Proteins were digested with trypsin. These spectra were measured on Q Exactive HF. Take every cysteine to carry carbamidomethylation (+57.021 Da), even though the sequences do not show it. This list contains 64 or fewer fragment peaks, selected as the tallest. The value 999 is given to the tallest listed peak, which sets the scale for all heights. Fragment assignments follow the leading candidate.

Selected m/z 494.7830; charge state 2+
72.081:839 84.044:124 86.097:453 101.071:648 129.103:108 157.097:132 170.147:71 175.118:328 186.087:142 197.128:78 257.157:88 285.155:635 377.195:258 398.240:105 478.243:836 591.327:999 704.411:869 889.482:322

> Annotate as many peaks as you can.
175.12 y1, 377.20 y3, 478.24 y4, 591.33 y5, 704.41 y6, 889.48 y8, 157.10 b2, 285.16 b3, 398.24 b4, 129.10 a2, 257.16 a3, 186.09 internal GQ, 72.08 immonium V, 84.04 immonium Q-17, 86.10 immonium L/I, 101.07 immonium Q

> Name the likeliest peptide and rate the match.
1. VGQLITAMR - 0.98

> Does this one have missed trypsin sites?
No missed cleavages.

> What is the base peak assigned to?
For m/z 591.327, the assignment is y5: the last 5 residues (ITAMR), charge 1+.

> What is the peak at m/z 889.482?
Ion: y8. m/z: 889.482. Corresponds to the last 8 residues (GQLITAMR), charge 1+.

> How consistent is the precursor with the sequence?
The m/z calculates to 494.7840, so the error is -2.1 ppm.